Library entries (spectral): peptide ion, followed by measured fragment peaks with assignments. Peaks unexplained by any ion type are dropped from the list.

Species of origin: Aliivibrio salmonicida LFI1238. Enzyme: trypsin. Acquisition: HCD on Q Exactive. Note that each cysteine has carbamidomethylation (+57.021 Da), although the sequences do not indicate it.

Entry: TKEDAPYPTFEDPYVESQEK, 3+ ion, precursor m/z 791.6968
```
230.150;128 (b2+)
258.145;143 (y2-H2O+)
276.155;99 (y2+)
360.192;94 (PYV internal)
392.145;199 (FED internal)
475.218;228 (PTFE internal)
489.234;117 (PYVE internal)
490.239;376 (y8++)
491.245;541 (y4+)
545.257;185 (b5+)
590.245;383 (PTFED internal)
620.288;460 (y5+)
704.320;105 (PYVESQ internal)
719.356;472 (y6+)
777.378;97 (a7+)
787.363;132 (b7-H2O+)
805.372;515 (b7+)
882.421;273 (y7+)
979.474;999 (y8+)
985.462;161 (b9-H2O+)
1003.476;110 (b9+)
1094.500;280 (y9+)
1223.542;148 (y10+)
1370.606;144 (y11+)
1394.607;116 (b12+)
```
Match probability: 0.99